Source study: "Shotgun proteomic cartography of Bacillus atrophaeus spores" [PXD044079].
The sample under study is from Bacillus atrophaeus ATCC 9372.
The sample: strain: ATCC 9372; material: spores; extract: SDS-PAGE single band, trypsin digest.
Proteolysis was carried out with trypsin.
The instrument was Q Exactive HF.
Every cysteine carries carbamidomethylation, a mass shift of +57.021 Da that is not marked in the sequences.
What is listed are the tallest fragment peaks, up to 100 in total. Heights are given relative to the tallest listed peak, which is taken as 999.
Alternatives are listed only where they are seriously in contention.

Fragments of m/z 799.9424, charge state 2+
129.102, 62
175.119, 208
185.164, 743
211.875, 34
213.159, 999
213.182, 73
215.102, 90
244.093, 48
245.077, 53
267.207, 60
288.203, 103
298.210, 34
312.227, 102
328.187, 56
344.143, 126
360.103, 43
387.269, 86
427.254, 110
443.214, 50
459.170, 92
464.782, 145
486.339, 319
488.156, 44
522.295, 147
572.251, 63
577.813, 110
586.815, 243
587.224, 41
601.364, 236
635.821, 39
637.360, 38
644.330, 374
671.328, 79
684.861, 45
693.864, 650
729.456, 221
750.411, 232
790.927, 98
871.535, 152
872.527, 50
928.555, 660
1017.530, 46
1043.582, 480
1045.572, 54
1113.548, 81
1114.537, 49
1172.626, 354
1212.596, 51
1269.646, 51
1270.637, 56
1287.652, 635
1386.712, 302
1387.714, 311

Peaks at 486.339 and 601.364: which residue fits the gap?
It works out to 115.025, which fits aspartate (D) (residue mass 115.027).

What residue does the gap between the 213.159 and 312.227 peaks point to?
A gap of 99.068 fits valine (V), residue mass 99.068.

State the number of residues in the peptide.
The peptide is 15 residues long.

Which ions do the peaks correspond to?
175.119 = y1 +R; 288.203 = y2 +I; 387.269 = y3 +V; 486.339 = y4 +V; 601.364 = y5 +D; 729.456 = y6 +K; 871.535 = y8 +AA; 928.555 = y9 +G; 464.782 = y9^2; 1043.582 = y10 +D; 522.295 = y10^2; 1172.626 = y11 +E; 586.815 = y11^2; 1287.652 = y12 +D; 644.330 = y12^2; 1386.712 = y13 +V; 693.864 = y13^2; 750.411 = y14^2 +L; 213.159 = b2 +VL; 312.227 = b3 +V; 427.254 = b4 +D; 671.328 = b6 +ED; 1113.548 = b11; 577.813 = y11-H2O^2; 1269.646 = y12-H2O; 635.821 = y12-NH3^2; 684.861 = y13-H2O^2; 185.164 = a2; 790.927 = prec-H2O^2; 215.102 = int(VD); 244.093 = int(DGA); 245.077 = int(DE); 328.187 = int(LVD); 344.143 = int(VDE); 360.103 = int(DED); 459.170 = int(VDED); 1387.714 = y13 13C

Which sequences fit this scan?
VLVDEDGAAKDVVIR
Confidence in the match: very high, 99%
Next best: -

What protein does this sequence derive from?
Ribonuclease R (rnr, A0ABM5M0Y5), residues 425 to 439.

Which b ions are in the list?
b2, b3, b4, b6 and b11.

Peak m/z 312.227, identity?
m/z 312.227 represents b3, namely the first 3 residues (VLV), charge 1+.